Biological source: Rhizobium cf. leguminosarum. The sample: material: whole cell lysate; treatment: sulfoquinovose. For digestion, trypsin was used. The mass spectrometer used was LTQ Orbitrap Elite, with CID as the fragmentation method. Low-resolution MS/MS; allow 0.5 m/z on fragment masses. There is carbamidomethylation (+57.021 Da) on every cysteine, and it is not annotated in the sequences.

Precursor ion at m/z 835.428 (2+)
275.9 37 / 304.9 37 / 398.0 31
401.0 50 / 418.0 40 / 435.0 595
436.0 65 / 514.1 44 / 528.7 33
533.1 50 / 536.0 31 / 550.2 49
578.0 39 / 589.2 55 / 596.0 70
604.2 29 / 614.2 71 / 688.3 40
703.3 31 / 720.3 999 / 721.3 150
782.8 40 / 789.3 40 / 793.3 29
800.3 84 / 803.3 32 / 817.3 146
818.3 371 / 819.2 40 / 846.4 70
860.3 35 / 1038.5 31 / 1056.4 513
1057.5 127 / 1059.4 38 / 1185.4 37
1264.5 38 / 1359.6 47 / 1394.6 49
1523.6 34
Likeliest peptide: YFSSEPIGTVVVDTR [99%]
PTMs: none; Elemental formula: C75H116N18O25; Calculated mass: 1668.8359 Da; Bond coverage: 9 of 14; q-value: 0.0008; Observed mass: 1668.841 Da; Order not shown by the fragments: Y1-F2, P6-I7, V11-D13, T14-R15
Marked peaks:
- y2+, 275.9
- y5+, 589.2
- y6+, 688.3
- y7+, 789.3
- y8+, 846.4
- y10+, 1056.4
- y10++, 528.7
- y11+, 1185.4
- y13+, 1359.6
- b3+, 398.0
- b5+, 614.2
- b13+, 1394.6
- y10-H2O+, 1038.5
- b5-H2O+, 596.0
- y10+ isotope, 1057.5